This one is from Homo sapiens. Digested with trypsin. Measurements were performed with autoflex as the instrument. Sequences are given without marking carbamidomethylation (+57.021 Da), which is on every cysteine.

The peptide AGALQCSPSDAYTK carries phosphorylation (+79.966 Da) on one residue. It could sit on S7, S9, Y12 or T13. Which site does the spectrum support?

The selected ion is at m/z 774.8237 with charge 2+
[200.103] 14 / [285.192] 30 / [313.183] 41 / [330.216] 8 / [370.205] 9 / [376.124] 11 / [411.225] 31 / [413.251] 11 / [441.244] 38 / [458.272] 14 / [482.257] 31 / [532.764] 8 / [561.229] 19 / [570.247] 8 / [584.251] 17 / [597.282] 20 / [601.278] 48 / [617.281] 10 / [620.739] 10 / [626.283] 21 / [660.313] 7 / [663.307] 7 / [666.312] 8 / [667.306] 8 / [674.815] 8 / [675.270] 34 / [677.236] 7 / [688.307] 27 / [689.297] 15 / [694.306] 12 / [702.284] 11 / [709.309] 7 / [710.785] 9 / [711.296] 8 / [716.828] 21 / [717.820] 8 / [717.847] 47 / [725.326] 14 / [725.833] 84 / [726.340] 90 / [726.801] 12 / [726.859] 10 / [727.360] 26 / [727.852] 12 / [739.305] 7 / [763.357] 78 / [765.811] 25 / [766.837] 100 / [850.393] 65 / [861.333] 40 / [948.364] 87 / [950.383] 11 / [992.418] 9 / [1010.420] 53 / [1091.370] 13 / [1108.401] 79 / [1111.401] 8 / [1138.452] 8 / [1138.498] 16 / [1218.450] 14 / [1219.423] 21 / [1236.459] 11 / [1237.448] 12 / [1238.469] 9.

The modification is located at S9, i.e. AGALQCSPS[Phospho]DAYTK. The assignment to S9 agrees with b7 at 688.307 and y7 at 861.333, while the assignment to S7 does not. There is a fit between y3 at 411.225, y4 at 482.257 and y5 at 597.282 and S9, and none between y3 at 411.225, y4 at 482.257 and y5 at 597.282 and Y12. S9 fits y3 at 411.225, y4 at 482.257 and y5 at 597.282; the alternative, T13, fails to.

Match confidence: secure, 99%
Peak labels: 411.225 = y3 | 482.257 = y4 | 597.282 = y5 | 861.333 = y7 | 948.364 = y8 | 1108.401 = y9 | 1236.459 = y10 | 675.270 = y11²⁺ | 710.785 = y12²⁺ | 739.305 = y13²⁺ | 200.103 = b3 | 313.183 = b4 | 441.244 = b5 | 601.278 = b6 | 688.307 = b7 | 666.312 = y6-H3PO4 | 763.357 = y7-H3PO4 | 850.393 = y8-H3PO4 | 1010.420 = y9-H3PO4 | 1091.370 = y9-NH3 | 1138.498 = y10-H3PO4 | 1218.450 = y10-H2O | 1219.423 = y10-NH3 | 626.283 = y11-H3PO4²⁺ | 702.284 = y12-NH3²⁺ | 584.251 = b6-NH3 | 285.192 = a4 | 413.251 = a5 | 660.313 = a7 | 725.833 = p-H3PO4²⁺ | 765.811 = p-H2O²⁺ | 370.205 = int(GALQ) | 376.124 = int(QCS) | 726.340 = p-H3PO4²⁺+i